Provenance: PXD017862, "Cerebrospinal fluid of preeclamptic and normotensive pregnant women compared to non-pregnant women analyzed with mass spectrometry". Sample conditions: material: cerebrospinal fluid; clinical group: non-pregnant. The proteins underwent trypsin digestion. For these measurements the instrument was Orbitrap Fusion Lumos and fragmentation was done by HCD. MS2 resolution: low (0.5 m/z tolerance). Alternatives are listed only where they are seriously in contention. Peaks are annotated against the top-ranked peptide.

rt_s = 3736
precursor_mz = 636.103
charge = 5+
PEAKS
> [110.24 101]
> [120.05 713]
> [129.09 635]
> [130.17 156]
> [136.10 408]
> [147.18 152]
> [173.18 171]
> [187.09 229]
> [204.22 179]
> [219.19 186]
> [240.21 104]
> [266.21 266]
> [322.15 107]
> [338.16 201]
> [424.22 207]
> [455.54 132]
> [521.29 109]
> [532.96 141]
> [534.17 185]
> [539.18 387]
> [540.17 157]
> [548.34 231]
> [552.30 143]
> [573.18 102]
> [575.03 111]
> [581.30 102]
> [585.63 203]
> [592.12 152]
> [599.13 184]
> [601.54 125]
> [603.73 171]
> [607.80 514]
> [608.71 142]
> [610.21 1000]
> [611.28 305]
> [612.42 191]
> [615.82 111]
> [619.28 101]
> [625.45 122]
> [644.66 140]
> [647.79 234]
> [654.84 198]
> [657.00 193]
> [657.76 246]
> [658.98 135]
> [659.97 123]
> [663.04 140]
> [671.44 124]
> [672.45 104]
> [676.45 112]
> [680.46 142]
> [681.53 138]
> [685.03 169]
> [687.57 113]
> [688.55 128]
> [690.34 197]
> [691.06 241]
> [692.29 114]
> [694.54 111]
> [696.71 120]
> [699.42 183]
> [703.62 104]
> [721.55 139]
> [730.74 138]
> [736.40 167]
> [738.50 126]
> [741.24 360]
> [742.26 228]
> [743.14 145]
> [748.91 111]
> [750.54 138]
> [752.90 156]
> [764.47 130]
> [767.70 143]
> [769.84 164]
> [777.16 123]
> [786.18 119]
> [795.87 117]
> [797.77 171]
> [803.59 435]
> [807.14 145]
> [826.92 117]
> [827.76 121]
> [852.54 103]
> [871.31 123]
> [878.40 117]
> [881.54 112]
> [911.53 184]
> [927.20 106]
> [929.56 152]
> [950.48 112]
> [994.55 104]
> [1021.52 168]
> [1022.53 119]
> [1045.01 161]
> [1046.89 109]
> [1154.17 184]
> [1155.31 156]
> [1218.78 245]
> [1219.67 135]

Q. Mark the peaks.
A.
- 610.21: y6
- 120.05: imm. F
- 129.09: y1-H2O
- 136.10: imm. Y
- 539.18: y5
- 741.24: y7
- 611.28: y6 isotope
- 1218.78: b22++
- 424.22: y4
- 338.16: b3
- 699.42: b6
- 540.17: y5 isotope
- 147.18: y1
- 552.30: b5
- 881.54: y16++

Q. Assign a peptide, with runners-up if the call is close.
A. SLHTLFGDKLCTVATLRETYGEMADCCAK (confidence 99%)

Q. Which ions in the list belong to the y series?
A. y1, y4, y5, y6, y7 and y16.

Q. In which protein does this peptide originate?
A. Albumin (ALB, P02768), residues 89 to 117.